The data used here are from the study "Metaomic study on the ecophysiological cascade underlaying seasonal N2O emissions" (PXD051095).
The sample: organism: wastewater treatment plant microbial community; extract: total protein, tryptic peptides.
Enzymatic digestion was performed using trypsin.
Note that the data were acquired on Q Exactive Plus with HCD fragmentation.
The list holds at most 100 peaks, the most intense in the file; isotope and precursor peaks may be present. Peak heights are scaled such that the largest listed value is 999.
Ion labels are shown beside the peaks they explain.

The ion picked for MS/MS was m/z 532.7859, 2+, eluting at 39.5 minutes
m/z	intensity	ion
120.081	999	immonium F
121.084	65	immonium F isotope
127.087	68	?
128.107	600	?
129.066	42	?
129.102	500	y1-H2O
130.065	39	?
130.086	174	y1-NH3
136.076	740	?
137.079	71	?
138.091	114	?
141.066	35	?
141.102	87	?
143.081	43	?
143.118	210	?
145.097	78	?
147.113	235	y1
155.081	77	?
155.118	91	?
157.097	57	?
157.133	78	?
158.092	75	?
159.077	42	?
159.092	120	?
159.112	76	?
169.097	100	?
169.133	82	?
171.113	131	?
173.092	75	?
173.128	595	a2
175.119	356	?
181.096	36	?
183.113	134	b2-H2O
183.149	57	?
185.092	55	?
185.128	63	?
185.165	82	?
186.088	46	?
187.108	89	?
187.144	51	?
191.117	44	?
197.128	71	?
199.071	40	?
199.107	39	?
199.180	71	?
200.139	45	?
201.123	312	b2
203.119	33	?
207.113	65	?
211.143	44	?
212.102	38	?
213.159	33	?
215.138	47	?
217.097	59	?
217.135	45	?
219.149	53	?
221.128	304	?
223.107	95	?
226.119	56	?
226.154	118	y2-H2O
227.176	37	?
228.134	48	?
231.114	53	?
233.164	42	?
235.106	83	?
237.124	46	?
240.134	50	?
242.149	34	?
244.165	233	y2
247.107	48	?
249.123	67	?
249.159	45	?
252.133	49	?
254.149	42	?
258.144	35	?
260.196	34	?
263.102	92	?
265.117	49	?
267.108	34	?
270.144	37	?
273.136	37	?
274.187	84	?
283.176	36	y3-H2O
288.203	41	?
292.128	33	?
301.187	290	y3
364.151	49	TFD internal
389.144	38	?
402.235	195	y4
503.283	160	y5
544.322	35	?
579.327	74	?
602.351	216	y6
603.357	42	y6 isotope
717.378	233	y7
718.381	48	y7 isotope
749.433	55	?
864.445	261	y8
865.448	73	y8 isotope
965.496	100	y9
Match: VTFDVTTGPK
Confidence: firm, 99%
Modified residues: none
Monoisotopic mass: 1063.5550 Da
Precursor mass error: +2.1 ppm
Share of listed intensity explained: 44%
Source protein: Cold shock-like protein CspA (AAW31_09790, A0A0F7KGU3)
Precursor neutral mass: 1063.557 Da